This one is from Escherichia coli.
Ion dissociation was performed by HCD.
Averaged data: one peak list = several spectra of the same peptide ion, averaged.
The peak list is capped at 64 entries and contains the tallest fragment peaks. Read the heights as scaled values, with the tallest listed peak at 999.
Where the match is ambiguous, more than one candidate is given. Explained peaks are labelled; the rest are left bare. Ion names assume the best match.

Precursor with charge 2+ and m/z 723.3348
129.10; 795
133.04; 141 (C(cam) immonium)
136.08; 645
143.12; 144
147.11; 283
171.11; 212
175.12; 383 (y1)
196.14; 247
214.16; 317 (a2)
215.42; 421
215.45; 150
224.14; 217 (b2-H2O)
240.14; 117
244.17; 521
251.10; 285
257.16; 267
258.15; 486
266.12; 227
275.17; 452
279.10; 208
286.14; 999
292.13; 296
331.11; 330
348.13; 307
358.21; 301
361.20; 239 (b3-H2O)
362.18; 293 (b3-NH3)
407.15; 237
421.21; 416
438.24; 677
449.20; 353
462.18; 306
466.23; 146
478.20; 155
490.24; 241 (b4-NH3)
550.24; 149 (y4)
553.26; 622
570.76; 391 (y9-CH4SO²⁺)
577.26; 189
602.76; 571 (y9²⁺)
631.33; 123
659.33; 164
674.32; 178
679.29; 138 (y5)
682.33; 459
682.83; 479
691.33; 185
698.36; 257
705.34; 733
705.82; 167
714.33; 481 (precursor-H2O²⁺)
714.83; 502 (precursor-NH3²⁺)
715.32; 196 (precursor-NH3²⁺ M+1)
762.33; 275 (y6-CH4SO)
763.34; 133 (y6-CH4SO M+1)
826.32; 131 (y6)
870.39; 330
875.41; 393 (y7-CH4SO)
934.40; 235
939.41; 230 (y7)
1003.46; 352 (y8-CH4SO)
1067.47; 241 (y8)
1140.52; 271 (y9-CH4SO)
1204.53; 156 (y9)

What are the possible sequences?
QIHQLM[+15.9949]ENC[+57.0215]TR [0.99]